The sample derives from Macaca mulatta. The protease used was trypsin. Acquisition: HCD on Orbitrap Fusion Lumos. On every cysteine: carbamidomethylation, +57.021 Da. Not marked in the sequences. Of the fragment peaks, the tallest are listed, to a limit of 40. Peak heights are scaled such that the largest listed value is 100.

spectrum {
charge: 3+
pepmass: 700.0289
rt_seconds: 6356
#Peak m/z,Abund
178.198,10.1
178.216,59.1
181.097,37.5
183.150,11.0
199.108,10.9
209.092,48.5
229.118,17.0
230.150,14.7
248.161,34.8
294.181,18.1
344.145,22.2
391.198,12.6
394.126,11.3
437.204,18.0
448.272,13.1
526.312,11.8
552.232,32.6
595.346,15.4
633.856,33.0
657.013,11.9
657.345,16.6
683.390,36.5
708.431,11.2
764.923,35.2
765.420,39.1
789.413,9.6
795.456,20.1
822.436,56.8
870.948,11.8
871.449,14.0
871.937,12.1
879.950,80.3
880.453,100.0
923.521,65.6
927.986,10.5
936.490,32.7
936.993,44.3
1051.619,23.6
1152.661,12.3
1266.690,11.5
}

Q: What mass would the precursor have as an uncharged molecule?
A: It is 2097.065 Da, since (m/z − 1.00728) × 3 gives that value.

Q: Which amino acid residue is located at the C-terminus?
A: Lysine, symbol K.

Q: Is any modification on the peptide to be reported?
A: No reportable modification.

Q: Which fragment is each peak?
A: 248.161 y2, 448.272 y4, 595.346 y5, 708.431 y6, 795.456 y7, 923.521 y9, 1051.619 y10, 526.312 y10(2+), 1152.661 y11, 633.856 y12(2+), 683.390 y13(2+), 764.923 y14(2+), 822.436 y15(2+), 879.950 y16(2+), 936.490 y17(2+), 657.013 y18(3+), 230.150 y2-18, 870.948 y16-18(2+), 927.986 y17-17(2+), 209.092 b2-18, 437.204 b4-18, 552.232 b5-18, 199.108 a2, 229.118 int. LD, 344.145 int. LDD, 394.126 int. DDY, 657.345 y18(3+) isotope, 765.420 y14(2+) isotope, 871.449 y16-18(2+) isotope, 880.453 y16(2+) isotope, 936.993 y17(2+) isotope

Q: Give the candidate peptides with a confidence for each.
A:
1) EPLDDYVNTKGASLFSITK (confidence 99%)